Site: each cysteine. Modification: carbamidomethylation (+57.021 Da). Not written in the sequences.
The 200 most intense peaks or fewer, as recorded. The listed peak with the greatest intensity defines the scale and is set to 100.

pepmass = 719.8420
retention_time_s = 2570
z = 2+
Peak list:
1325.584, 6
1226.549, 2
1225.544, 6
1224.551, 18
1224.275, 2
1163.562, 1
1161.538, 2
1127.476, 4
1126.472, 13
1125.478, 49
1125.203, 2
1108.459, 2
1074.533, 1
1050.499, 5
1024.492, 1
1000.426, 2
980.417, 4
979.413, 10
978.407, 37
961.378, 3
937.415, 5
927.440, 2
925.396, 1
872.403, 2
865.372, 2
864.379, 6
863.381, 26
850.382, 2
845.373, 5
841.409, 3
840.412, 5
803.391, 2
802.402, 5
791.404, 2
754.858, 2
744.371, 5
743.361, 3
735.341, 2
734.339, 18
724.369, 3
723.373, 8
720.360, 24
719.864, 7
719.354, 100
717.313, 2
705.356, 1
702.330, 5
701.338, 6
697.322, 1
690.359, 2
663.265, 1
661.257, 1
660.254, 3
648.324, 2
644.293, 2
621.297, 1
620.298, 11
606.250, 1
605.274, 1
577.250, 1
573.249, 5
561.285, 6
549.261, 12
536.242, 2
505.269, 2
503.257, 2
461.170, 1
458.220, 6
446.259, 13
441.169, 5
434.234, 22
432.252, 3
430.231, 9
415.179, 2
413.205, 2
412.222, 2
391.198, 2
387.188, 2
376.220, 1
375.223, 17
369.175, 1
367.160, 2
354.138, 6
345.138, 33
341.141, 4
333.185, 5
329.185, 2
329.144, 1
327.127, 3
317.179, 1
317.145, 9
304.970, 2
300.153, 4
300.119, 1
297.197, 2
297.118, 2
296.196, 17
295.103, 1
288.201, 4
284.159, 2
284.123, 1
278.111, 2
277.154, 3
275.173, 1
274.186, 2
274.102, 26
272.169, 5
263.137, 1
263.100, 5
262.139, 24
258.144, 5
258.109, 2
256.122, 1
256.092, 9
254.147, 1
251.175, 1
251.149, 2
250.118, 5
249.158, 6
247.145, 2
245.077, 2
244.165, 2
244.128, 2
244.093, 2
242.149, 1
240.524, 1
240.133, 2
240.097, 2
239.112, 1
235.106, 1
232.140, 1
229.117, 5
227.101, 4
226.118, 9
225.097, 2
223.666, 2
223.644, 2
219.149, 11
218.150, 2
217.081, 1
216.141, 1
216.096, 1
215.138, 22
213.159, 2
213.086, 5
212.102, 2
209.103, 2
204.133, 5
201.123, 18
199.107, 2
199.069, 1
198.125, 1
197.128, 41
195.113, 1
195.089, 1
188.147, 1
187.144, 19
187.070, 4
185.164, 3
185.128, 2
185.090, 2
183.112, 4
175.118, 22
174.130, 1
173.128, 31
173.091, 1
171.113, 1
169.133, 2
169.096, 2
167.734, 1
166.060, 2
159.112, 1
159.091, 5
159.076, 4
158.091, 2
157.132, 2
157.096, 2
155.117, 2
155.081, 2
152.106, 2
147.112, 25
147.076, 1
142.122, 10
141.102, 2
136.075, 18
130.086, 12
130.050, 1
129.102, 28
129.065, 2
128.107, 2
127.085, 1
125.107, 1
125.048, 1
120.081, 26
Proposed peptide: ITVFDENADTASR
Certainty: 0.99
Lower-ranked matches: n/a
Modifications: none
Chemical formula: C60H95N17O24
Theoretical neutral mass: 1437.6736 Da
Explained intensity: 43%
Cleavages seen: 11 of 12
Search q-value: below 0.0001
From protein: Mitotic checkpoint serine/threonine-protein kinase BUB1 beta (Bub1b, Q9Z1S0)
Protein positions: 265-277
Taxon: Mus musculus
Precursor neutral mass: 1437.669 Da
Matched peaks:
120.08 imm. F
155.08 TA-H2O internal
158.09 y1-NH3
159.08 AS internal
173.09 TA internal
173.13 TV-CO internal
174.13 TV-CO internal isotope
175.12 y1
183.11 TV-H2O internal
187.07 AD internal
187.14 a2
188.15 a2 isotope
197.13 b2-H2O
199.07 DT-H2O internal
201.12 TV internal
215.14 b2
216.10 EN-CO internal
216.14 b2 isotope
217.08 DT internal
219.15 VF-CO internal
235.11 FD-CO internal
244.09 EN internal
245.08 DE internal
247.15 VF internal
263.10 FD internal
296.20 b3-H2O
297.20 b3-H2O isotope
333.19 y3
434.23 y4
549.26 y5
620.30 y6
621.30 y6 isotope
717.31 y7-NH3
734.34 y7
735.34 y7 isotope
845.37 y8-H2O
863.38 y8
864.38 y8 isotope
961.38 y9-NH3
978.41 y9
979.41 y9 isotope
980.42 y9 2nd isotope
1108.46 y10-NH3
1125.48 y10
1126.47 y10 isotope
1127.48 y10 2nd isotope
1224.55 y11
1225.54 y11 isotope
1226.55 y11 2nd isotope
1325.58 y12

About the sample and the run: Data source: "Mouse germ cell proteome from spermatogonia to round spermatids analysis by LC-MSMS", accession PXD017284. Source species: Mus musculus. Experimental condition: material: male germ cells; fraction: fraction 1. Protease for the digest: trypsin. Mass spectrometer Q Exactive HF, fragmentation HCD.